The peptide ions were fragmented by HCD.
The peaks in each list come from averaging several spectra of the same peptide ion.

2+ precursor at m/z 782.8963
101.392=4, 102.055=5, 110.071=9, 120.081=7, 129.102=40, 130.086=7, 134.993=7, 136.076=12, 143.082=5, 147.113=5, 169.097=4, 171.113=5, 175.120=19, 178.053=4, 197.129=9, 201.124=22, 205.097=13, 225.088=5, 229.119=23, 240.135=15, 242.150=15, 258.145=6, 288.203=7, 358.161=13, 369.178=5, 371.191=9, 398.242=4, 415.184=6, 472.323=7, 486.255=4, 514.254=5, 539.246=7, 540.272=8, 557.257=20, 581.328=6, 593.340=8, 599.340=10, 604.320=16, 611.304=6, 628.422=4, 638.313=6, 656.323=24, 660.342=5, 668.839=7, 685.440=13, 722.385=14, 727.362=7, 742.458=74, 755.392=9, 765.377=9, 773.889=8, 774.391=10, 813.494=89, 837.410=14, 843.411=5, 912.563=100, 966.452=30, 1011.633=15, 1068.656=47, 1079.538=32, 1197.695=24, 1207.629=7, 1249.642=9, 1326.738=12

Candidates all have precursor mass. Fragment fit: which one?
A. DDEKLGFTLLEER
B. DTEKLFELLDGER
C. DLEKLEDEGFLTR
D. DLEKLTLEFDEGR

Best fit: C
b and y ions matched in the spectrum: 1 for A, 1 for B, 15 for C and 12 for D.

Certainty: 99%
Annotation: 1079.538 [y9]; 966.452 [y8]; 229.119 [b2]; 201.124 [a2]; 175.120 [y1]; 604.320 [y10^2]; 837.410 [y7]; 722.385 [y6]; 358.161 [b3]; 599.340 [b5]; 774.391 [precursor-H2O^2 isotope]; 540.272 [y9^2]; 593.340 [y5]; 773.889 [precursor-H2O^2]; 120.081 [immonium F]; 668.839 [y11^2]; 1207.629 [y10]; 581.328 [b5-H2O]; 102.055 [immonium E]; 843.411 [b7]; 486.255 [b4]